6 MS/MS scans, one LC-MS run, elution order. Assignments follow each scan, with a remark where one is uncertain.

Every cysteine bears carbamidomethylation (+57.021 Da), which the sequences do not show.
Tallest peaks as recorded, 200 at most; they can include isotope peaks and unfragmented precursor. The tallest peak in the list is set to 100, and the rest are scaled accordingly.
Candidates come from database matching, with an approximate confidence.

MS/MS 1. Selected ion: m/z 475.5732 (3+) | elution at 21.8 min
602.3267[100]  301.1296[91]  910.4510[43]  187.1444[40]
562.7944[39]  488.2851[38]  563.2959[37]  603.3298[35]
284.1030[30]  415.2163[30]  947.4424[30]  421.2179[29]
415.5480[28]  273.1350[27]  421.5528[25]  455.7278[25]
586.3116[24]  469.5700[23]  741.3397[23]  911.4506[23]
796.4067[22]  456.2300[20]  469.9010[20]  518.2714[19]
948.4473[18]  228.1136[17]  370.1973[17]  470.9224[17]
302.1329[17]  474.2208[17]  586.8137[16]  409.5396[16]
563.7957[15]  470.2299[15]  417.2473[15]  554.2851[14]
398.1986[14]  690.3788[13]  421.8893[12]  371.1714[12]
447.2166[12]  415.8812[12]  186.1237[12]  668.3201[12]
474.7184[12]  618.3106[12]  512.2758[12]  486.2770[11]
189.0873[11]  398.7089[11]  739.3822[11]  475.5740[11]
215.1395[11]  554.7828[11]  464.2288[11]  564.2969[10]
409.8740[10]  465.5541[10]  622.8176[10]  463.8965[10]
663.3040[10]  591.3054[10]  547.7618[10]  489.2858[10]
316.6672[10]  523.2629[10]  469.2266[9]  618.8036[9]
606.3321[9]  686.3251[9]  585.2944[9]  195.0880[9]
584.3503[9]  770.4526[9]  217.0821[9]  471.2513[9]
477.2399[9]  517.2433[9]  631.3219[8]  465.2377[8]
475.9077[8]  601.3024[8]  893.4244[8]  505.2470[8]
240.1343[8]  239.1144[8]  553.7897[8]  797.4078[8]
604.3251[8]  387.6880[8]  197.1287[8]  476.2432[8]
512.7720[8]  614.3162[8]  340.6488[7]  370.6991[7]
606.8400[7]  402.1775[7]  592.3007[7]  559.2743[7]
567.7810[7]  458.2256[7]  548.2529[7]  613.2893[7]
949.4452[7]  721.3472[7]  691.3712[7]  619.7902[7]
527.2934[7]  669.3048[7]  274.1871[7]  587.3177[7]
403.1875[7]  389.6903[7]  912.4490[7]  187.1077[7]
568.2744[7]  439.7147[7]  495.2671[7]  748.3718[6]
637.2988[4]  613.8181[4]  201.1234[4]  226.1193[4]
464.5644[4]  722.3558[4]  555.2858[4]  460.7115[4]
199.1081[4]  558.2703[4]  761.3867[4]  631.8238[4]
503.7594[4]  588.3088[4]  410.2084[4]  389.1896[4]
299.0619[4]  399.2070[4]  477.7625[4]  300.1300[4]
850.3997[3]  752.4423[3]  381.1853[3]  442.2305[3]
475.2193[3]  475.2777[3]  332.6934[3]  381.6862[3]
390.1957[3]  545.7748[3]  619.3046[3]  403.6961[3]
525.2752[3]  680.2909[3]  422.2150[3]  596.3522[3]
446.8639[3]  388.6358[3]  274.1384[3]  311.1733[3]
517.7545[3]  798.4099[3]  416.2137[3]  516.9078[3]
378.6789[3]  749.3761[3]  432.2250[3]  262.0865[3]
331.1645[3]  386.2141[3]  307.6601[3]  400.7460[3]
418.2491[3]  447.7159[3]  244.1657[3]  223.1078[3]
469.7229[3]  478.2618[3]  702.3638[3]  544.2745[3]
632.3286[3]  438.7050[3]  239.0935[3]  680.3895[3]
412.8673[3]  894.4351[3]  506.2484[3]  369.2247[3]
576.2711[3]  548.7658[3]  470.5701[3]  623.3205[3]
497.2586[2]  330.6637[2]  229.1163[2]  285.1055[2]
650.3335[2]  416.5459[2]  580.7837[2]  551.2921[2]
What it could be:
* YHTINGHNAE[Methyl]VR [90%]
Peak identities: 274.1871 [y2], 417.2473 [y3], 488.2851 [y4], 602.3267 [y5], 739.3822 [y6], 370.1973 [y6 2+], 796.4067 [y7], 398.7089 [y7 2+], 910.4510 [y8], 455.7278 [y8 2+], 512.2758 [y9 2+], 562.7944 [y10 2+], 631.3219 [y11 2+], 421.2179 [y11 3+], 301.1296 [b2], 402.1775 [b3], 686.3251 [b6], 576.2711 [b10 2+], 585.2944 [y5-NH3], 893.4244 [y8-NH3], 447.2166 [y8-NH3 2+], 503.7594 [y9-NH3 2+], 553.7897 [y10-H2O 2+], 554.2851 [y10-NH3 2+], 622.8176 [y11-NH3 2+], 668.3201 [b6-H2O], 669.3048 [b6-NH3], 403.1875 [b7-H2O 2+], 273.1350 [a2], 469.5700 [parent-H2O 3+], 475.5740 [parent 3+], 187.1444 [internal-TI-CO], 195.0880 [internal-GH], 197.1287 [internal-TI-H2O], 215.1395 [internal-TI], 239.1144 [internal-HT], 422.2150 [internal-INGH], 274.1384 [a2 isotope], 302.1329 [b2 isotope], 370.6991 [y6 2+ isotope], 399.2070 [y7 2+ isotope], 418.2491 [y3 isotope], 421.5528 [y11 3+ isotope], 421.8893 [y11 3+ 2nd isotope], 447.7159 [y8-NH3 2+ isotope], 456.2300 [y8 2+ isotope], 469.9010 [parent-H2O 3+ isotope], 475.9077 [parent 3+ isotope], 476.2432 [parent 3+ 2nd isotope], 489.2858 [y4 isotope], 554.7828 [y10-NH3 2+ isotope], 555.2858 [y10-NH3 2+ 2nd isotope], 563.2959 [y10 2+ isotope], 563.7957 [y10 2+ 2nd isotope], 564.2969 [y10 2+ 3rd isotope], 603.3298 [y5 isotope], 623.3205 [y11-NH3 2+ isotope], 631.8238 [y11 2+ isotope], 632.3286 [y11 2+ 2nd isotope], 797.4078 [y7 isotope], 798.4099 [y7 2nd isotope], 894.4351 [y8-NH3 isotope], 911.4506 [y8 isotope], 912.4490 [y8 2nd isotope]

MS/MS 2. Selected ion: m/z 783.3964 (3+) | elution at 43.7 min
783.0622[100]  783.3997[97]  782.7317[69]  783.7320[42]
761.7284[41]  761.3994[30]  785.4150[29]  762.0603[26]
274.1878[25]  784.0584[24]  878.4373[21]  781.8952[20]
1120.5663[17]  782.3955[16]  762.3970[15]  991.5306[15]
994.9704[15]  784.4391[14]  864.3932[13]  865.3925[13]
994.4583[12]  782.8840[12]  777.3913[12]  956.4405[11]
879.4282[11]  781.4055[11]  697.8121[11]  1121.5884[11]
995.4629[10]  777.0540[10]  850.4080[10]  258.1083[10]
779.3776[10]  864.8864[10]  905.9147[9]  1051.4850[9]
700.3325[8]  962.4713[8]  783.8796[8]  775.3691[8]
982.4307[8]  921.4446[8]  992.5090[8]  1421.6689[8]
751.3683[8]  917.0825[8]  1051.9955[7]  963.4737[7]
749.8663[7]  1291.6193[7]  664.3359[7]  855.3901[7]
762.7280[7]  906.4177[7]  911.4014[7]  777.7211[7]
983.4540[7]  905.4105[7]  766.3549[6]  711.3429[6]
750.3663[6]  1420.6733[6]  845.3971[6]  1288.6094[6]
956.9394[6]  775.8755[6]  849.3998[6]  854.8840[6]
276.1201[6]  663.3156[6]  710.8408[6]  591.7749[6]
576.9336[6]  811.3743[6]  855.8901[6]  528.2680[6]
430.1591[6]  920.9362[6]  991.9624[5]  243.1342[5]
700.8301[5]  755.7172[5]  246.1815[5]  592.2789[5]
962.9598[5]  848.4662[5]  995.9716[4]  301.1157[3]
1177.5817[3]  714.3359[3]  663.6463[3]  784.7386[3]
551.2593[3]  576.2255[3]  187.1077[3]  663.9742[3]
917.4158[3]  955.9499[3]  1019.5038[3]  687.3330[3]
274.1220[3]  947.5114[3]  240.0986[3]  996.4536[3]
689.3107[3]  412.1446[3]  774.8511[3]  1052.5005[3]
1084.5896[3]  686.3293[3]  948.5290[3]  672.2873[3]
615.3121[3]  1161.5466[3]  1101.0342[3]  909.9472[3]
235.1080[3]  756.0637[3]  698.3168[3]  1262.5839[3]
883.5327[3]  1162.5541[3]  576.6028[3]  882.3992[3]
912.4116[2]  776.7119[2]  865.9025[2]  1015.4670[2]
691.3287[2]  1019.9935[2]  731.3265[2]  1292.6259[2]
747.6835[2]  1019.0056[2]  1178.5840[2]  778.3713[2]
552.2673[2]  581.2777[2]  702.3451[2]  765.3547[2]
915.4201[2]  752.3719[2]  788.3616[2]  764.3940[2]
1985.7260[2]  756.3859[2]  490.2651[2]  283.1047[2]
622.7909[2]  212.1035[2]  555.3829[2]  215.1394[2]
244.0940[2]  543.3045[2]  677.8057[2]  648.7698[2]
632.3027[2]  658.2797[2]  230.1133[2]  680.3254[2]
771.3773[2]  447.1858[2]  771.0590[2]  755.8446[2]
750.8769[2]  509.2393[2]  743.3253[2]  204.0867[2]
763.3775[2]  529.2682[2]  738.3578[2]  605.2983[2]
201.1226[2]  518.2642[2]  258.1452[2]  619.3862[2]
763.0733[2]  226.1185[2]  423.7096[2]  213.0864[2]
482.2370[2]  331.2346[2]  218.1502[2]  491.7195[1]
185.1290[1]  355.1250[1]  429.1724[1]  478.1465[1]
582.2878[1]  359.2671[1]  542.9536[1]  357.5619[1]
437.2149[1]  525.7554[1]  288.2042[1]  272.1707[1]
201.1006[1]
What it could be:
* SFRHPGYSTQTHVNDLM[Oxidation]LVK isolated at M+2 [99%]
Peak identities: 246.1815 [y2], 359.2671 [y3], 619.3862 [y5], 848.4662 [y7], 947.5114 [y8], 1084.5896 [y9], 909.9472 [y16 2+], 235.1080 [b2], 528.2680 [b4], 845.3971 [b7], 1161.5466 [b10], 581.2777 [b10 2+], 1262.5839 [b11], 700.3325 [b12 2+], 749.8663 [b13 2+], 864.3932 [b15 2+], 920.9362 [b16 2+], 994.4583 [b17 2+], 555.3829 [y5-CH4SO], 664.3359 [b6-H2O], 915.4201 [b8-NH3], 1015.4670 [b9-H2O], 622.7909 [b11-H2O 2+], 691.3287 [b12-H2O 2+], 855.3901 [b15-H2O 2+], 761.3994 [parent-CH4SO 3+], 776.7119 [parent-H2O 3+], 777.0540 [parent-NH3 3+], 782.7317 [parent 3+], 529.2682 [b4 isotope], 700.8301 [b12 2+ isotope], 750.3663 [b13 2+ isotope], 761.7284 [parent-CH4SO 3+ isotope], 762.0603 [parent-CH4SO 3+ 2nd isotope], 762.3970 [parent-CH4SO 3+ 3rd isotope], 777.3913 [parent-NH3 3+ isotope], 777.7211 [parent-NH3 3+ 2nd isotope], 783.0622 [parent 3+ isotope], 783.3997 [parent 3+ 2nd isotope], 783.7320 [parent 3+ 3rd isotope], 855.8901 [b15-H2O 2+ isotope], 921.4446 [b16 2+ isotope], 1162.5541 [b10 isotope]

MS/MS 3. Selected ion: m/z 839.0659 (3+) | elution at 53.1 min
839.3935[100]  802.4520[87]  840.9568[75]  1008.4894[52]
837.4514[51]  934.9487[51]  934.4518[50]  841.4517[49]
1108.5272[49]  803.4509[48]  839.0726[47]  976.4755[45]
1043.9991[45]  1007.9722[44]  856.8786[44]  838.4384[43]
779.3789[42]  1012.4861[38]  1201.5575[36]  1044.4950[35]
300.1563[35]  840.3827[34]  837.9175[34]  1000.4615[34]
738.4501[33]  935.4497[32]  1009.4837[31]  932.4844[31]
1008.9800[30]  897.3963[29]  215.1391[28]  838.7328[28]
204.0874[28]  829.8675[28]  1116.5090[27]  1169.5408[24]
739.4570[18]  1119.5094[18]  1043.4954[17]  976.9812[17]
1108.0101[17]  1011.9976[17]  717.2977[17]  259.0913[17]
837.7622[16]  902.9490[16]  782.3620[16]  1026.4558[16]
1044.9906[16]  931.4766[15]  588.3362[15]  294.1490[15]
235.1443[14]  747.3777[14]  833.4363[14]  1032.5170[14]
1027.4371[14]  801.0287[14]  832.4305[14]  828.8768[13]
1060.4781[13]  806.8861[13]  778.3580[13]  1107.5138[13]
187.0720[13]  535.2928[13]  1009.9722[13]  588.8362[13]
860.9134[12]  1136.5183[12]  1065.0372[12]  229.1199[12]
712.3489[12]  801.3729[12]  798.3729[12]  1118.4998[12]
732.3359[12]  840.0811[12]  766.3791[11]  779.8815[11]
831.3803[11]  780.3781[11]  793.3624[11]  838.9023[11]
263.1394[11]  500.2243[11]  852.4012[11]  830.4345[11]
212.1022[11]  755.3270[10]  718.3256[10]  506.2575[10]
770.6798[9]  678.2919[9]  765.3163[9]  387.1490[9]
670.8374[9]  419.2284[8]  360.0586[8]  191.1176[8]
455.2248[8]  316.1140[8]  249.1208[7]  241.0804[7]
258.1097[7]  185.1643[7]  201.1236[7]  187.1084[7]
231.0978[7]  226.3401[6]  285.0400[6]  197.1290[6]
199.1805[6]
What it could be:
* LGEEAFFYHSNCKEPGIAGLM[Oxidation]K isolated at M+1 [90%]
Peak identities: 294.1490 [y2], 535.2928 [y5], 802.4520 [y8], 931.4766 [y9], 779.3789 [y14 2+], 860.9134 [y15 2+], 934.4518 [y16 2+], 1007.9722 [y17 2+], 1043.4954 [y18 2+], 300.1563 [b3], 856.8786 [b14 2+], 738.4501 [y8-CH4SO], 747.3777 [y14-CH4SO 2+], 852.4012 [y15-NH3 2+], 838.7328 [parent 3+], 316.1140 [internal-GEE], 387.1490 [internal-GEEA], 739.4570 [y8-CH4SO isotope], 779.8815 [y14 2+ isotope], 780.3781 [y14 2+ 2nd isotope], 803.4509 [y8 isotope], 839.0726 [parent 3+ isotope], 932.4844 [y9 isotope], 934.9487 [y16 2+ isotope], 935.4497 [y16 2+ 2nd isotope], 1043.9991 [y18 2+ isotope], 1044.4950 [y18 2+ 2nd isotope], 1044.9906 [y18 2+ 3rd isotope]

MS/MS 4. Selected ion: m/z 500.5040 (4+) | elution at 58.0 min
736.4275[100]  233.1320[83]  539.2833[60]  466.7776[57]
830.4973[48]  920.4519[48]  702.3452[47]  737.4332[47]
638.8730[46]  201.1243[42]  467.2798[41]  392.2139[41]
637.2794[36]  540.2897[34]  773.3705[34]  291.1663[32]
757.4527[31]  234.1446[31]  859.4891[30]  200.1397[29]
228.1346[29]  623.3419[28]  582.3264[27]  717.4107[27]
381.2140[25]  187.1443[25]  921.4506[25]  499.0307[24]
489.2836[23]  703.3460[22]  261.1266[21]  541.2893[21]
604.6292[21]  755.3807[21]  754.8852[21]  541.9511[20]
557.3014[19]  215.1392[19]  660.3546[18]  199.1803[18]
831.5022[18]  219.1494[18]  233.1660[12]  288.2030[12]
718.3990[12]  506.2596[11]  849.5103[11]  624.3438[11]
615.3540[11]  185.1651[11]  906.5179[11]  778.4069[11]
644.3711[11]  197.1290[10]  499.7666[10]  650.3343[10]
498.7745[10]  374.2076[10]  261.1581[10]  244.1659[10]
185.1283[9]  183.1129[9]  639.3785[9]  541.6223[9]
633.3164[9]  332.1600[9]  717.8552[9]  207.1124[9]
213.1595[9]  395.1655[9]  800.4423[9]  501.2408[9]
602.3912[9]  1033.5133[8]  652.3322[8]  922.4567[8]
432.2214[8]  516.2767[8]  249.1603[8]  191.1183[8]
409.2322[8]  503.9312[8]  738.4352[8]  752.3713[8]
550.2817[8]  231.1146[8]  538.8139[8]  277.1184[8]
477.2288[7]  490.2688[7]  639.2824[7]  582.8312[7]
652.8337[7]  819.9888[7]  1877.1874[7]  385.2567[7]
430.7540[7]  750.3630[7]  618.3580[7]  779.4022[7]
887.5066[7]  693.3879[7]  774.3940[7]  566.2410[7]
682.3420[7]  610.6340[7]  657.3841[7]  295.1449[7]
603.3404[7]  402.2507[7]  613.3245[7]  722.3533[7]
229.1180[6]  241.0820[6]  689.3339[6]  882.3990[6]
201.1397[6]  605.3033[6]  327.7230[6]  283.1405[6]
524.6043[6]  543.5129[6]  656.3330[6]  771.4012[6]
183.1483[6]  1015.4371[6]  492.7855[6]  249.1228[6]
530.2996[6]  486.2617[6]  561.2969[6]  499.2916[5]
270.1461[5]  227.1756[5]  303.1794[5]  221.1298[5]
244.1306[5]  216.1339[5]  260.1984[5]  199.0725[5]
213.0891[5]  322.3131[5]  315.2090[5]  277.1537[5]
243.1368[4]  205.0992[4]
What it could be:
* AVEQHN[Deamidated]GKTIFAYFTGSK [85%]
Peak identities: 234.1446 [y2], 291.1663 [y3], 392.2139 [y4], 539.2833 [y5], 270.1461 [y5 2+], 702.3452 [y6], 920.4519 [y8], 660.3546 [y12 2+], 524.6043 [y14 3+], 283.1405 [b5 2+], 216.1339 [y2-H2O], 374.2076 [y4-H2O], 605.3033 [b11-NH3 2+], 722.3533 [b13-NH3 2+], 395.1655 [internal-EQH], 540.2897 [y5 isotope], 541.2893 [y5 2nd isotope], 703.3460 [y6 isotope], 921.4506 [y8 isotope], 922.4567 [y8 2nd isotope]

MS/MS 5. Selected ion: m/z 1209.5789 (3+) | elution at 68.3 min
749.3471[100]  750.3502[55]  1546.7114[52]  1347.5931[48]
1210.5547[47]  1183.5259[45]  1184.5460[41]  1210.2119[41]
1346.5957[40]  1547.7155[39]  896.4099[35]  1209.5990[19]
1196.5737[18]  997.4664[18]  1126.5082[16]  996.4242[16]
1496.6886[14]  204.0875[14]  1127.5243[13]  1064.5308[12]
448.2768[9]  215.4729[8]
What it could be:
* VIKDFM[Oxidation]IQGGDITTGDGTGGVSIYGETFPDENFK isolated at M+2 [60%]
Peak identities: 749.3471 [y6], 896.4099 [y7], 997.4664 [y8], 1126.5082 [y9], 1183.5259 [y10], 1346.5957 [y11], 1546.7114 [y13], 750.3502 [y6 isotope], 1347.5931 [y11 isotope], 1547.7155 [y13 isotope]

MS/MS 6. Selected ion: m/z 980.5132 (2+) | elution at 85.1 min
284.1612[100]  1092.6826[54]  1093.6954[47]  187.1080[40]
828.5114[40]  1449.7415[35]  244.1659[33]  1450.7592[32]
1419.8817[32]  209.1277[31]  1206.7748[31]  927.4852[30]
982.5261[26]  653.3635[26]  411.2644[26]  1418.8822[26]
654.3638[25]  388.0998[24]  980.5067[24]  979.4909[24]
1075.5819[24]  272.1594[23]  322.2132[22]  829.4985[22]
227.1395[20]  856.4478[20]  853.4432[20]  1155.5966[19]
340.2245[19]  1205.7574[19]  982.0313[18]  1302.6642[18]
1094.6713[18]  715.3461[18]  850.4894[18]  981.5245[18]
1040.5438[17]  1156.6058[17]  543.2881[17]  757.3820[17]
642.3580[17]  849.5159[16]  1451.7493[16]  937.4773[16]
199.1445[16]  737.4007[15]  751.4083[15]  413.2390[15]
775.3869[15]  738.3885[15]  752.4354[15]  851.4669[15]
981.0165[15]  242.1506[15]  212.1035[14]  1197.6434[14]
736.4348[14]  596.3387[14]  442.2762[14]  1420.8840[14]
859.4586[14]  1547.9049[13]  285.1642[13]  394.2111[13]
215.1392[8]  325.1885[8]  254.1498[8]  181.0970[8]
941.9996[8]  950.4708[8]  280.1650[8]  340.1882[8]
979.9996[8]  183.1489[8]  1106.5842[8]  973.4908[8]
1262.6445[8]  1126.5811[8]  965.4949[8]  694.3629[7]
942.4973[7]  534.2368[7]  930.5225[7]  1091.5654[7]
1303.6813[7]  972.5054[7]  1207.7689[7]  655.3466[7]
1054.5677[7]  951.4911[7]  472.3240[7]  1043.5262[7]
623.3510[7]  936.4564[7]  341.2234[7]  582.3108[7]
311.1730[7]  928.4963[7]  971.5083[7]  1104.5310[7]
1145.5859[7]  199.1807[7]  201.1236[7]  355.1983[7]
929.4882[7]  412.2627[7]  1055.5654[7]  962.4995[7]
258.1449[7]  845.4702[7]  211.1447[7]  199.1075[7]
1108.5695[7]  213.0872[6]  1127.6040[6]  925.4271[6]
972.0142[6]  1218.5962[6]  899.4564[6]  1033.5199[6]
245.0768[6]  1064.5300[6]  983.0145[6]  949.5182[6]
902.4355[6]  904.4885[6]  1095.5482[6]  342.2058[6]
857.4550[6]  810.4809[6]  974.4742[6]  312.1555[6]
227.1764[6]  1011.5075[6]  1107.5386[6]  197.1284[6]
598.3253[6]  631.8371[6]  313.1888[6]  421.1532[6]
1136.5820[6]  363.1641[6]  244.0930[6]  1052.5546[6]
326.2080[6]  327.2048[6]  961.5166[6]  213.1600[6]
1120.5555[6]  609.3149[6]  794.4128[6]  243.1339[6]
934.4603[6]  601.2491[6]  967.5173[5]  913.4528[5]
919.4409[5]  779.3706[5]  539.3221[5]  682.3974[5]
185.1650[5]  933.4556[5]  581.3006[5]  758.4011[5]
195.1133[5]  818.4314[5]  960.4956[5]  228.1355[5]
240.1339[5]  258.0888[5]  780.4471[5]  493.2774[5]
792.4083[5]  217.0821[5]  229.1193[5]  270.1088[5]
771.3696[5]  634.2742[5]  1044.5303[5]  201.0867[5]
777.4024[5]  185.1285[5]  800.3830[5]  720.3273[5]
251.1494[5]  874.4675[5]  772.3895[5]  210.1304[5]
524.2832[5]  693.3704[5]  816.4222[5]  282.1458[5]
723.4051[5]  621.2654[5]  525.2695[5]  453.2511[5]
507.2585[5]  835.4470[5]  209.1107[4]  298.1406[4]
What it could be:
* VNPTVFFDIAVDGE[Methyl]PLGR [40%]
Peak identities: 442.2762 [y4], 642.3580 [y6], 757.3820 [y7], 856.4478 [y8], 927.4852 [y9], 1155.5966 [y11], 1302.6642 [y12], 1449.7415 [y13], 311.1730 [b3], 1033.5199 [b9], 816.4222 [y15-H2O 2+], 394.2111 [b4-H2O], 493.2774 [b5-H2O], 902.4355 [b8-H2O], 971.5083 [parent-H2O 2+], 980.5067 [parent 2+], 857.4550 [y8 isotope], 928.4963 [y9 isotope], 972.0142 [parent-H2O 2+ isotope], 981.0165 [parent 2+ isotope], 981.5245 [parent 2+ 2nd isotope], 982.0313 [parent 2+ 3rd isotope], 1156.6058 [y11 isotope]

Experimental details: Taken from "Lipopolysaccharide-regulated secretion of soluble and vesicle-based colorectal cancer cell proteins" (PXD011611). Sample organism: Homo sapiens. Six colorectal cancer cell lines were exposed to lipopolysaccharide or left untreated to mimic perioperative bacterial product exposure. Their secretomes were split into soluble and extracellular vesicle fractions and profiled by label-free proteomics. Conditioned medium collected after 18 h ± LPS, concentrated, ultracentrifuged into EV pellet and soluble fraction; SDS-PAGE, lanes cut in 3 slices, in-gel trypsin digestion; nanoLC C18 60 min gradient, Q Exactive top-10 HCD DDA. Proteins were subjected to digestion with trypsin. MS instrument: Q Exactive | fragmentation: HCD.